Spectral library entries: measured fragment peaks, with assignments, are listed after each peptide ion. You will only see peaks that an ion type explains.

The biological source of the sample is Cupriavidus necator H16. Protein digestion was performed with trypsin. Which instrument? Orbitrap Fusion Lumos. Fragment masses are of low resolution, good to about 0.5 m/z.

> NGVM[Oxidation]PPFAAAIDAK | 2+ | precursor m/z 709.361
128.96 : 2 = y1-H2O; 147.02 : 2 = y1; 172.00 : 21 = b2; 218.12 : 10 = y2; 253.07 : 4 = b3-H2O; 254.04 : 5 = b3-NH3; 271.03 : 40 = b3; 401.05 : 9 = b4-NH3; 418.08 : 27 = b4; 446.17 : 5 = y4
500.70 : 18 = y10++; 588.31 : 5 = y6; 659.35 : 5 = y7; 806.31 : 5 = y8; 903.31 : 16 = y9; 904.34 : 4 = y9 isotope; 982.45 : 4 = y10-H2O; 1000.46 : 100 = y10; 1147.42 : 21 = y11
Match confidence: confident

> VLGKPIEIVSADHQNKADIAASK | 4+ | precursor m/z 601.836
185.06 : 45 = a2; 213.04 : 14 = b2; 475.22 : 12 = b9++; 489.25 : 35 = y5; 519.13 : 18 = y15+++ or b10++; 591.76 : 22 = y11++; 608.29 : 12 = b6; 649.37 : 22 = y12++; 669.92 : 44 = y19+++; 675.20 : 14 = y7
684.61 : 18 = y13++; 728.29 : 100 = y14++; 731.34 : 35 = y21+++; 737.34 : 88 = b7; 738.39 : 12 = b7 isotope; 777.80 : 44 = y15++; 834.30 : 22 = y16++; 850.42 : 58 = b8; 851.40 : 24 = b8 isotope; 899.35 : 23 = y17++ or y9-H2O
1004.33 : 21 = y19++
Match confidence: confident

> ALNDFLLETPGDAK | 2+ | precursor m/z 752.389
157.01 : 55 = a2; 218.13 : 34 = y2; 333.03 : 70 = y3; 414.09 : 36 = b4; 487.24 : 50 = y5; 543.13 : 41 = b5-H2O; 588.24 : 45 = y6; 830.29 : 100 = y8
Match confidence: confident

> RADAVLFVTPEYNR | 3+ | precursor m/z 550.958
175.06 : 12 = y1; 339.55 : 29 = y5++; 387.11 : 22 = b7++; 390.09 : 10 = y6++; 452.09 : 23 = y3; 487.18 : 17 = b9++; 513.25 : 21 = b5 or y8++; 598.26 : 8 = a6; 626.23 : 80 = b6; 627.30 : 10 = b6 isotope
678.25 : 100 = y5; 679.30 : 20 = y5 isotope; 773.35 : 92 = b7; 774.38 : 12 = b7 isotope; 779.30 : 26 = y6; 872.37 : 27 = b8; 878.28 : 10 = y7; 973.37 : 10 = b9
Match confidence: confident

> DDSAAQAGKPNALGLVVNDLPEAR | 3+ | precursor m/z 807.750
318.15 : 31 = b3; 370.94 : 15 = b4-H2O; 389.07 : 22 = b4; 459.99 : 17 = b5; 471.98 : 45 = y4; 568.20 : 16 = y5-NH3; 570.13 : 15 = b6-H2O; 585.23 : 54 = y5; 814.31 : 76 = y7; 815.37 : 18 = y7 isotope
826.20 : 17 = b9-H2O; 913.43 : 100 = y8; 914.48 : 33 = y8 isotope; 1012.35 : 38 = y9; 1013.46 : 30 = y9 isotope; 1125.33 : 26 = y10; 1182.40 : 31 = y11; 1183.52 : 19 = y11 isotope; 1296.58 : 22 = b14
Match confidence: confident